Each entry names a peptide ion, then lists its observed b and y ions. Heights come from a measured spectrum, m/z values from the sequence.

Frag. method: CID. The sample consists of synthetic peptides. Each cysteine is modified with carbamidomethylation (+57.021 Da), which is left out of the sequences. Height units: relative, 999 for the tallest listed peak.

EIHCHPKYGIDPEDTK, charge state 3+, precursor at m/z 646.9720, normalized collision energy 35
BEGIN PEAKS
  1399.685,4 = y12
  1350.626,19 = b11
  1262.626,12 = y11
  1235.599,3 = b10
  1165.573,20 = y10
  1122.515,4 = b9
  1065.493,21 = b8
  1037.479,175 = y9
  905.433,43 = y15^2+
  902.430,19 = b7
  896.902,68 = b15^2+
  874.415,135 = y8
  848.891,261 = y14^2+
  846.378,635 = b14^2+
  817.394,60 = y7
  788.864,74 = b13^2+
  780.362,381 = y13^2+
  774.335,40 = b6
  724.343,58 = b12^2+
  704.310,119 = y6
  700.346,131 = y12^2+
  677.282,162 = b5
  675.817,511 = b11^2+
  631.817,464 = y11^2+
  618.303,221 = b10^2+
  589.283,999 = y5
  583.290,145 = y10^2+
  561.761,82 = b9^2+
  540.224,98 = b4
  533.250,64 = b8^2+
  519.243,61 = y9^2+
  492.230,32 = y4
  451.719,36 = b7^2+
  437.711,16 = y8^2+
  409.201,11 = y7^2+
  380.193,43 = b3
  363.187,57 = y3
  339.145,7 = b5^2+
  295.145,9 = y5^2+
  248.160,295 = y2
  243.134,18 = b2
END PEAKS

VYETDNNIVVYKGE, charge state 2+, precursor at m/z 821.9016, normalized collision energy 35
BEGIN PEAKS
  1438.721,10 = b12
  1380.664,216 = y12
  1310.626,343 = b11
  1251.622,478 = y11
  1150.574,524 = y10
  1147.563,774 = b10
  1048.495,550 = b9
  1035.547,199 = y9
  949.426,351 = b8
  921.504,177 = y8
  836.342,27 = b7
  807.461,104 = y7
  772.367,201 = y13^2+
  748.375,194 = b13^2+
  722.299,126 = b6
  694.377,750 = y6
  690.836,268 = y12^2+
  626.314,88 = y11^2+
  608.256,80 = b5
  595.309,983 = y5
  518.277,7 = y9^2+
  496.240,999 = y4
  493.229,95 = b4
  461.256,32 = y8^2+
  404.234,7 = y7^2+
  392.182,98 = b3
  333.177,355 = y3
  263.139,74 = b2
END PEAKS

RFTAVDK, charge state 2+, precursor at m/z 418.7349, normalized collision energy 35
BEGIN PEAKS
  690.357,999 = b6
  680.361,45 = y6
  575.330,631 = b5
  533.293,71 = y5
  476.262,241 = b4
  432.245,34 = y4
  405.224,303 = b3
  361.208,118 = y3
  340.684,114 = y6^2+
  304.177,58 = b2
  288.169,35 = b5^2+
  267.150,7 = y5^2+
  262.140,236 = y2
  147.113,257 = y1
END PEAKS

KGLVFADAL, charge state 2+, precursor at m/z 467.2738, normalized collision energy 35
BEGIN PEAKS
  805.445,3 = y8
  802.446,999 = b8
  748.424,2 = y7
  731.409,246 = b7
  635.340,21 = y6
  616.382,165 = b6
  545.345,189 = b5
  536.271,212 = y5
  401.727,298 = b8^2+
  398.276,352 = b4
  389.203,67 = y4
  366.208,30 = b7^2+
  318.166,63 = y3
  308.694,4 = b6^2+
  299.208,29 = b3
  203.139,84 = y2
  186.124,5 = b2
  132.102,12 = y1
END PEAKS

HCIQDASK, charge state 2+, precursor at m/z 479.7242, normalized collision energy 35
BEGIN PEAKS
  821.382,999 = y7
  812.336,302 = b7
  725.304,302 = b6
  661.352,741 = y6
  654.266,879 = b5
  548.267,315 = y5
  539.240,75 = b4
  420.209,142 = y4
  411.195,167 = y7^2+
  411.181,167 = b3
  406.671,115 = b7^2+
  363.155,453 = b6^2+
  305.182,690 = y3
  298.097,333 = b2
  270.123,37 = b4^2+
  234.145,139 = y2
  147.113,36 = y1
END PEAKS

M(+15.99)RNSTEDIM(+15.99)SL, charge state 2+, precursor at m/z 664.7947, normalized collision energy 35
BEGIN PEAKS
  1197.487,2 = b10
  1110.455,423 = b9
  1025.446,31 = y9
  963.420,882 = b8
  911.403,20 = y8
  850.336,229 = b7
  824.371,34 = y7
  735.309,295 = b6
  723.323,44 = y6
  606.266,155 = b5
  599.247,817 = b10^2+
  594.280,162 = y5
  591.277,28 = y10^2+
  555.731,999 = b9^2+
  505.219,96 = b4
  482.214,99 = b8^2+
  479.253,107 = y4
  425.672,15 = b7^2+
  418.187,59 = b3
  366.169,425 = y3
  304.144,31 = b2
  219.134,148 = y2
END PEAKS

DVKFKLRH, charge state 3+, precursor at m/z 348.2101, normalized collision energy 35
BEGIN PEAKS
  731.445,2 = b6
  700.425,47 = y5
  618.361,22 = b5
  553.357,44 = y4
  490.266,27 = b4
  464.298,179 = y7^2+
  444.277,381 = b7^2+
  425.262,228 = y3
  414.764,999 = y6^2+
  366.226,18 = b6^2+
  350.716,166 = y5^2+
  312.178,215 = y2
  277.182,91 = y4^2+
  215.103,68 = b2
  213.135,121 = y3^2+
  172.102,8 = b3^2+
  156.077,241 = y1
END PEAKS